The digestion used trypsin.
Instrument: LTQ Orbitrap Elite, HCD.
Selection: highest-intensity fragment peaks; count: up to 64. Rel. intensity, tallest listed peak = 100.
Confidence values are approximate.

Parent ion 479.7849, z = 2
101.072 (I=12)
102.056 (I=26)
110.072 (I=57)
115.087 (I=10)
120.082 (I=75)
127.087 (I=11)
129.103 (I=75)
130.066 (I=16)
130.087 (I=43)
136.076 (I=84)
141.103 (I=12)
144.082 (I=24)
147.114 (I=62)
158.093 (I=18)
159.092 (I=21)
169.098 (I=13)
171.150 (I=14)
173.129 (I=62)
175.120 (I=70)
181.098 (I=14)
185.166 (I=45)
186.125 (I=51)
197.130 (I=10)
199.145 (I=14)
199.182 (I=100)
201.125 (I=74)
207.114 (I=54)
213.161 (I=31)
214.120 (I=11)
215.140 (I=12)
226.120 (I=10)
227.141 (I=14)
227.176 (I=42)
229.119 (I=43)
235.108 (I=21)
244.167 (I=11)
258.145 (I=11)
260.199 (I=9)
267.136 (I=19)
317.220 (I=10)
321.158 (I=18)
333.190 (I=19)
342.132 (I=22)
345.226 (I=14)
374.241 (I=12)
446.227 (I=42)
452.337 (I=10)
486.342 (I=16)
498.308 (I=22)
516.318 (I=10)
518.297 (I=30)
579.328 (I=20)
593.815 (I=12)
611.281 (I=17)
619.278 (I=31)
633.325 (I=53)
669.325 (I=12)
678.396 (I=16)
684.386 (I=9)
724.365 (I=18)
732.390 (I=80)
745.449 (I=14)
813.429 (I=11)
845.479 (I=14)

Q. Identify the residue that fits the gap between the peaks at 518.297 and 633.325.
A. A difference of 115.028 is observed; it matches aspartate (D), residue mass 115.027.

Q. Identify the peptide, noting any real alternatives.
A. LLVDGSGGLK
Probability correct: 99%

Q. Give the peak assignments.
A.
  129.103 y1-H2O
  130.087 y1-NH3
  147.114 y1
  199.182 a2
  227.176 b2
  260.199 y2
  317.220 y3
  374.241 y4
  518.297 y6
  633.325 y7
  732.390 y8
  845.479 y9

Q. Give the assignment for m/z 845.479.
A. m/z 845.479 is identified as y9, representing the last 9 residues (LVDGSGGLK), charge 1+.

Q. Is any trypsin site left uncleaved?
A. Count: 0.

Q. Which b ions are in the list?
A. b2.